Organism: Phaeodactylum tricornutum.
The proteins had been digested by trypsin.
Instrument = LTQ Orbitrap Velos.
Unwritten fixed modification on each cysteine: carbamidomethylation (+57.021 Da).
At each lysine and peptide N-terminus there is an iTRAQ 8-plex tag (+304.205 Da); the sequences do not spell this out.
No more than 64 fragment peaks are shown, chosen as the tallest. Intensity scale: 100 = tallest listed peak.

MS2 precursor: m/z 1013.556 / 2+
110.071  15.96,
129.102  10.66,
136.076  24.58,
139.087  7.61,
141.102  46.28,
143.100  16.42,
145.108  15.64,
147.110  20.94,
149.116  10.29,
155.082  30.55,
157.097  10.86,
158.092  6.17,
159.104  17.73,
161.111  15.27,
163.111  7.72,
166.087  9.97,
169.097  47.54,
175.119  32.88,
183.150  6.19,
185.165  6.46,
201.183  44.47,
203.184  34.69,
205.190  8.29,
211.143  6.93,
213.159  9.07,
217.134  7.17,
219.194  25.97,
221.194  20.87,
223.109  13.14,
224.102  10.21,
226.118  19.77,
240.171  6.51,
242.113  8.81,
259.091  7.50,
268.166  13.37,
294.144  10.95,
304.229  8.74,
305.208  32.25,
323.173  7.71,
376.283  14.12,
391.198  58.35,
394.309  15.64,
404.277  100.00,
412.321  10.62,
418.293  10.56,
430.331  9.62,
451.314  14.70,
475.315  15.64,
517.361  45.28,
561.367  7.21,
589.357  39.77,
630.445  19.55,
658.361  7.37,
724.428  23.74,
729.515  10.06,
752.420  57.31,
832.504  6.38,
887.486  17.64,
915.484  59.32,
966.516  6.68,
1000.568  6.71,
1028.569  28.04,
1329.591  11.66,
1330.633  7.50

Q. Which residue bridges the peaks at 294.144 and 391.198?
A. A gap of 97.054 fits proline (P), residue mass 97.053.

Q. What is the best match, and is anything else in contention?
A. VANYYIPGSVPGLPAGF (confidence 0.99)

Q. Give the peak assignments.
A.
136.076  immonium Y
166.087  y1
223.109  y2
224.102  int(PGS-H2O)
226.118  int(PAG)
242.113  int(PGS)
268.166  int(IPG)
294.144  y3
376.283  a1
391.198  y4
404.277  b1
475.315  b2
561.367  a3
589.357  b3
658.361  y7
724.428  a4
752.420  b4
887.486  a5
915.484  b5
1000.568  a6
1028.569  b6

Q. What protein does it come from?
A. Uncharacterized protein (PTTT1_LOCUS23007, A0A8J9S702), residues 132 to 148.

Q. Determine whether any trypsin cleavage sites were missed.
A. There are none.